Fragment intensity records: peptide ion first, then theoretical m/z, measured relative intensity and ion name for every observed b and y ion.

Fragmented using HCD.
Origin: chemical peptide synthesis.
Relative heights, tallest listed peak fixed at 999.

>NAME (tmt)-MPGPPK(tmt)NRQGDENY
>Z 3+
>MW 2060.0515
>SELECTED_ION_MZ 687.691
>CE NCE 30
m/z 182.081 intensiteit 67 (y1)
m/z 296.124 intensiteit 40 (y2)
m/z 361.211 intensiteit 729 (b1)
m/z 515.285 intensiteit 162 (b3)
m/z 533.828 intensiteit 121 (b6++)
m/z 590.849 intensiteit 67 (b7++)
m/z 668.900 intensiteit 27 (b8++)
m/z 773.894 intensiteit 148 (y11++)
m/z 802.405 intensiteit 54 (y12++)
m/z 818.953 intensiteit 40 (b11++)
m/z 850.931 intensiteit 999 (y13++)
m/z 883.475 intensiteit 40 (b12++)
m/z 940.496 intensiteit 13 (b13++)
m/z 995.418 intensiteit 13 (y8)
END

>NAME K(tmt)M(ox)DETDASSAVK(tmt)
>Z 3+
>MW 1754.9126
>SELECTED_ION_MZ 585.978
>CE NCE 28
m/z 310.667 intensiteit 40 (b3++)
m/z 375.189 intensiteit 120 (b4++)
m/z 376.276 intensiteit 779 (y1)
m/z 425.713 intensiteit 120 (b5++)
m/z 475.344 intensiteit 999 (y2)
m/z 483.226 intensiteit 230 (b6++)
m/z 505.301 intensiteit 130 (b2)
m/z 518.745 intensiteit 480 (b7++)
m/z 546.381 intensiteit 480 (y3)
m/z 562.261 intensiteit 260 (b8++)
m/z 605.777 intensiteit 80 (b9++)
m/z 620.328 intensiteit 70 (b3)
m/z 633.413 intensiteit 470 (y4)
m/z 641.295 intensiteit 70 (b10++)
m/z 720.445 intensiteit 400 (y5)
m/z 749.370 intensiteit 60 (b4)
m/z 791.482 intensiteit 80 (y6)
m/z 850.418 intensiteit 80 (b5)
m/z 906.509 intensiteit 70 (y7)
m/z 965.445 intensiteit 60 (b6)
m/z 1007.557 intensiteit 40 (y8)
m/z 1036.482 intensiteit 50 (b7)
END

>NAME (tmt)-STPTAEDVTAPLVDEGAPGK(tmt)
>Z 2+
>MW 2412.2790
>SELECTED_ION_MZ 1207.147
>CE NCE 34
m/z 317.202 intensiteit 100 (b1)
m/z 376.276 intensiteit 170 (y1)
m/z 418.250 intensiteit 210 (b2)
m/z 530.350 intensiteit 999 (y3)
m/z 601.387 intensiteit 80 (y4)
m/z 616.350 intensiteit 40 (b4)
m/z 658.409 intensiteit 190 (y5)
m/z 687.387 intensiteit 80 (b5)
m/z 787.451 intensiteit 280 (y6)
m/z 816.430 intensiteit 120 (b6)
m/z 902.478 intensiteit 190 (y7)
m/z 931.457 intensiteit 360 (b7)
m/z 1001.547 intensiteit 90 (y8)
m/z 1030.525 intensiteit 150 (b8)
m/z 1131.573 intensiteit 190 (b9)
m/z 1202.610 intensiteit 260 (b10)
m/z 1211.683 intensiteit 420 (y10)
m/z 1282.720 intensiteit 100 (y11)
m/z 1383.768 intensiteit 130 (y12)
m/z 1412.747 intensiteit 60 (b12)
m/z 1482.837 intensiteit 80 (y13)
END

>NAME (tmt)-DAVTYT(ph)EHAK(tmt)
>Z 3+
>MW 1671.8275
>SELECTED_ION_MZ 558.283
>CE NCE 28
m/z 292.690 intensiteit 909 (y3++)
m/z 345.197 intensiteit 40 (b1)
m/z 357.211 intensiteit 290 (y4++)
m/z 376.276 intensiteit 519 (y1)
m/z 416.234 intensiteit 70 (b2)
m/z 447.313 intensiteit 999 (y2)
m/z 515.303 intensiteit 220 (b3)
m/z 584.372 intensiteit 370 (y3)
m/z 613.768 intensiteit 130 (b8++)
m/z 616.350 intensiteit 260 (b4)
m/z 649.287 intensiteit 80 (b9++)
m/z 779.414 intensiteit 130 (b5)
m/z 1089.470 intensiteit 30 (b7)
END

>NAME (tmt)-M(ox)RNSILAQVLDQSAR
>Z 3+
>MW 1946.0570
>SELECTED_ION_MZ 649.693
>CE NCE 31
m/z 175.119 intensiteit 250 (y1)
m/z 424.237 intensiteit 125 (b5++)
m/z 461.247 intensiteit 999 (y4)
m/z 480.779 intensiteit 250 (b6++)
m/z 516.297 intensiteit 250 (b7++)
m/z 576.274 intensiteit 375 (y5)
m/z 580.326 intensiteit 500 (b8++)
m/z 629.861 intensiteit 375 (b9++)
m/z 689.358 intensiteit 624 (y6)
m/z 743.916 intensiteit 375 (b11++)
m/z 788.426 intensiteit 375 (y7)
m/z 916.485 intensiteit 250 (y8)
m/z 987.522 intensiteit 250 (y9)
END

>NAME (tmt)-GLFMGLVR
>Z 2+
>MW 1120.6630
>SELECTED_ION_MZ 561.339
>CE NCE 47
m/z 175.119 intensiteit 999 (y1)
m/z 274.187 intensiteit 90 (y2)
m/z 287.192 intensiteit 360 (b1)
m/z 387.271 intensiteit 30 (y3)
m/z 400.276 intensiteit 500 (b2)
m/z 444.293 intensiteit 80 (y4)
m/z 575.333 intensiteit 60 (y5)
m/z 678.385 intensiteit 280 (b4)
m/z 722.402 intensiteit 50 (y6)
m/z 735.406 intensiteit 559 (b5)
m/z 835.486 intensiteit 20 (y7)
m/z 848.490 intensiteit 50 (b6)
END

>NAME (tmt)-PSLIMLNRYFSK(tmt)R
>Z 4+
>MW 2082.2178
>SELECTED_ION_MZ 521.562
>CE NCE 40
m/z 175.119 intensiteit 620 (y1)
m/z 207.141 intensiteit 30 (y3+++)
m/z 266.692 intensiteit 45 (y2++)
m/z 362.552 intensiteit 30 (y6+++)
m/z 383.742 intensiteit 30 (y4++)
m/z 414.255 intensiteit 545 (b2)
m/z 465.274 intensiteit 197 (y5++)
m/z 481.941 intensiteit 45 (y9+++)
m/z 519.636 intensiteit 45 (y10+++)
m/z 527.339 intensiteit 999 (b3)
m/z 577.849 intensiteit 61 (b8++)
m/z 586.341 intensiteit 121 (y12+++)
m/z 600.346 intensiteit 91 (y7++)
m/z 637.043 intensiteit 272 (b12+++)
m/z 640.423 intensiteit 500 (b4)
m/z 656.888 intensiteit 76 (y8++)
m/z 722.408 intensiteit 197 (y9++)
m/z 771.464 intensiteit 242 (b5)
m/z 778.950 intensiteit 151 (y10++)
m/z 835.492 intensiteit 76 (y11++)
m/z 879.008 intensiteit 212 (y12++)
m/z 884.548 intensiteit 76 (b6)
m/z 929.541 intensiteit 45 (y5)
END

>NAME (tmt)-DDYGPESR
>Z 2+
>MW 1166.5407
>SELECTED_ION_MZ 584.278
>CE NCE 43
m/z 175.119 intensiteit 440 (y1)
m/z 262.151 intensiteit 999 (y2)
m/z 345.197 intensiteit 260 (b1)
m/z 391.194 intensiteit 10 (y3)
m/z 460.224 intensiteit 839 (b2)
m/z 488.246 intensiteit 70 (y4)
m/z 545.268 intensiteit 130 (y5)
m/z 623.287 intensiteit 200 (b3)
m/z 680.309 intensiteit 669 (b4)
m/z 708.331 intensiteit 629 (y6)
m/z 777.362 intensiteit 50 (b5)
m/z 823.358 intensiteit 210 (y7)
m/z 906.404 intensiteit 180 (b6)
m/z 993.436 intensiteit 50 (b7)
END

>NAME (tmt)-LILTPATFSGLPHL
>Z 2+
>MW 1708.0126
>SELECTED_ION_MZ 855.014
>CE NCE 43
m/z 269.161 intensiteit 999 (y2)
m/z 343.254 intensiteit 939 (b1)
m/z 366.214 intensiteit 599 (y3)
m/z 456.338 intensiteit 909 (b2)
m/z 536.319 intensiteit 10 (y5)
m/z 569.422 intensiteit 809 (b3)
m/z 623.351 intensiteit 10 (y6)
m/z 670.470 intensiteit 959 (b4)
m/z 838.560 intensiteit 190 (b6)
m/z 939.608 intensiteit 140 (b7)
m/z 1086.676 intensiteit 30 (b8)
m/z 1173.708 intensiteit 40 (b9)
m/z 1230.729 intensiteit 70 (b10)
m/z 1343.814 intensiteit 10 (b11)
END

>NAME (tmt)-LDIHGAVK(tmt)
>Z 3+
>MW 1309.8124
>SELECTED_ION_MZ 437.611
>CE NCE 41
m/z 343.254 intensiteit 90 (b1)
m/z 354.716 intensiteit 60 (b4++)
m/z 370.734 intensiteit 30 (y5++)
m/z 376.276 intensiteit 240 (y1)
m/z 383.226 intensiteit 50 (b5++)
m/z 458.281 intensiteit 999 (b2)
m/z 475.344 intensiteit 110 (y2)
m/z 546.381 intensiteit 70 (y3)
m/z 571.365 intensiteit 240 (b3)
m/z 603.403 intensiteit 220 (y4)
END

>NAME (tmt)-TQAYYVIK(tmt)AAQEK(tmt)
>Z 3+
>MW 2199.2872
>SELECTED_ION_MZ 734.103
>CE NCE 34
m/z 331.218 intensiteit 272 (b1)
m/z 376.276 intensiteit 999 (y1)
m/z 459.276 intensiteit 272 (b2)
m/z 505.318 intensiteit 182 (y2)
m/z 530.314 intensiteit 272 (b3)
m/z 566.858 intensiteit 272 (y6++)
m/z 623.400 intensiteit 182 (y7++)
m/z 633.377 intensiteit 182 (y3)
m/z 693.377 intensiteit 272 (b4)
m/z 704.414 intensiteit 363 (y4)
m/z 713.429 intensiteit 818 (b8++)
m/z 748.948 intensiteit 454 (b9++)
m/z 754.466 intensiteit 182 (y9++)
m/z 775.451 intensiteit 454 (y5)
m/z 784.466 intensiteit 363 (b10++)
m/z 835.998 intensiteit 182 (y10++)
m/z 848.495 intensiteit 182 (b11++)
m/z 856.440 intensiteit 272 (b5)
m/z 871.516 intensiteit 182 (y11++)
m/z 913.017 intensiteit 182 (b12++)
m/z 935.546 intensiteit 272 (y12++)
m/z 955.509 intensiteit 182 (b6)
m/z 1132.709 intensiteit 91 (y6)
END

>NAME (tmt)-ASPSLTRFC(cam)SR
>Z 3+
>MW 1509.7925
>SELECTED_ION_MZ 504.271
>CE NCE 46
m/z 175.119 intensiteit 999 (y1)
m/z 262.151 intensiteit 110 (y2)
m/z 301.207 intensiteit 390 (b1)
m/z 363.179 intensiteit 20 (y5++)
m/z 388.239 intensiteit 999 (b2)
m/z 413.703 intensiteit 10 (y6++)
m/z 422.182 intensiteit 150 (y3)
m/z 470.245 intensiteit 20 (y7++)
m/z 471.782 intensiteit 40 (b7++)
m/z 485.292 intensiteit 20 (b3)
m/z 513.761 intensiteit 20 (y8++)
m/z 562.287 intensiteit 70 (y9++)
m/z 569.250 intensiteit 310 (y4)
m/z 572.324 intensiteit 529 (b4)
m/z 605.803 intensiteit 50 (y10++)
m/z 625.332 intensiteit 10 (b9++)
m/z 668.848 intensiteit 40 (b10++)
m/z 685.408 intensiteit 80 (b5)
m/z 786.456 intensiteit 30 (b6)
END

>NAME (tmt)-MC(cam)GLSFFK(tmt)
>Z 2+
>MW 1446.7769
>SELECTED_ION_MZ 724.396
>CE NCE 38
m/z 361.211 intensiteit 909 (b1)
m/z 376.276 intensiteit 999 (y1)
m/z 521.241 intensiteit 470 (b2)
m/z 523.344 intensiteit 699 (y2)
m/z 578.263 intensiteit 609 (b3)
m/z 670.413 intensiteit 460 (y3)
m/z 691.347 intensiteit 669 (b4)
m/z 757.445 intensiteit 749 (y4)
m/z 778.379 intensiteit 719 (b5)
m/z 870.529 intensiteit 160 (y5)
m/z 925.447 intensiteit 390 (b6)
m/z 927.550 intensiteit 310 (y6)
m/z 1072.516 intensiteit 260 (b7)
m/z 1087.581 intensiteit 450 (y7)
END

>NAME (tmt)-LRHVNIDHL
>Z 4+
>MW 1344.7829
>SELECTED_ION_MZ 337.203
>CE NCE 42
m/z 132.102 intensiteit 90 (y1)
m/z 212.810 intensiteit 60 (b3+++)
m/z 250.181 intensiteit 999 (b2++)
m/z 269.161 intensiteit 390 (y2)
m/z 306.161 intensiteit 10 (y5++)
m/z 318.711 intensiteit 260 (b3++)
m/z 343.254 intensiteit 529 (b1)
m/z 368.245 intensiteit 80 (b4++)
m/z 384.188 intensiteit 200 (y3)
m/z 425.266 intensiteit 160 (b5++)
m/z 499.355 intensiteit 709 (b2)
m/z 636.414 intensiteit 30 (b3)
m/z 849.526 intensiteit 10 (b5)
END